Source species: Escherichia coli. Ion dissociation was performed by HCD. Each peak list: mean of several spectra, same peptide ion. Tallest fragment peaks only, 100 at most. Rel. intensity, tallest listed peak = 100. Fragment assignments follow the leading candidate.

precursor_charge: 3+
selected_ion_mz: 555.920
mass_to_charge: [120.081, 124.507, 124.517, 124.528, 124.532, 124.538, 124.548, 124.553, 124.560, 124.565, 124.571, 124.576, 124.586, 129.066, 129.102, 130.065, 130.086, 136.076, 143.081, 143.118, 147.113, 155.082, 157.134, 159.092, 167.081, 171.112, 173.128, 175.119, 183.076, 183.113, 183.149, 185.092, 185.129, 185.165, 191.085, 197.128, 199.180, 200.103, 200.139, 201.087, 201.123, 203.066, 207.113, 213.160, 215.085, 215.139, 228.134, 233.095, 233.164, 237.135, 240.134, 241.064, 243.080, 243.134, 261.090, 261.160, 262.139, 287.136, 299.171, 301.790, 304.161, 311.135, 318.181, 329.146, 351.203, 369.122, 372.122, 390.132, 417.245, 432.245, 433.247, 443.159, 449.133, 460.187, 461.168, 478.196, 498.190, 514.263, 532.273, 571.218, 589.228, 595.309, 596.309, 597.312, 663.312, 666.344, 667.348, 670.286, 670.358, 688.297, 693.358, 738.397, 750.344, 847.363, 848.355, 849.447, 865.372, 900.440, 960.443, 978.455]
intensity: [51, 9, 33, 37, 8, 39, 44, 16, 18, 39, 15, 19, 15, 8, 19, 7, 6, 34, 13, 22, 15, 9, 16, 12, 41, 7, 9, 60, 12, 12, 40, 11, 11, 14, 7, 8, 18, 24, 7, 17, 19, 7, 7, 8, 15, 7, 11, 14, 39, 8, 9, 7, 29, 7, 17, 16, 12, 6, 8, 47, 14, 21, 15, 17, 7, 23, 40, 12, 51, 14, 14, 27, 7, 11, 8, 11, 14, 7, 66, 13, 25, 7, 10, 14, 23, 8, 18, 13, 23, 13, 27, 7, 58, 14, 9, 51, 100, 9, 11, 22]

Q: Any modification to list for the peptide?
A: The answer is no.

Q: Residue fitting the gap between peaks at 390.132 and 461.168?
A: The two peaks differ by 71.036; this matches alanine (A), residue mass 71.037.

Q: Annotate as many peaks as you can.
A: 175.12 (y1+); 233.10 (a2+); 243.08 (b2-H2O+); 261.09 (b2+); 287.14 (y2-NH3+); 299.17 (internal AQV); 304.16 (y2+); 311.14 (internal EAQ-H2O); 329.15 (internal EAQ); 372.12 (b3-H2O+); 390.13 (b3+); 417.25 (y3+); 443.16 (b4-H2O+); 449.13 (internal DSMD); 460.19 (internal MEAQ); 461.17 (b4+); 514.26 (y4-H2O+); 532.27 (y4+); 571.22 (b5-H2O+); 589.23 (b5+); 663.31 (y5+); 670.29 (b6-H2O+); 688.30 (b6+); 750.34 (y6+); 847.36 (y7-H2O+); 848.36 (y7-H2O+ M+1); 865.37 (y7+); 960.44 (y8-H2O+); 978.46 (y8+)

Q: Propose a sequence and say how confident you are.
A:
#1 EMEAQVLDSMDLER	99%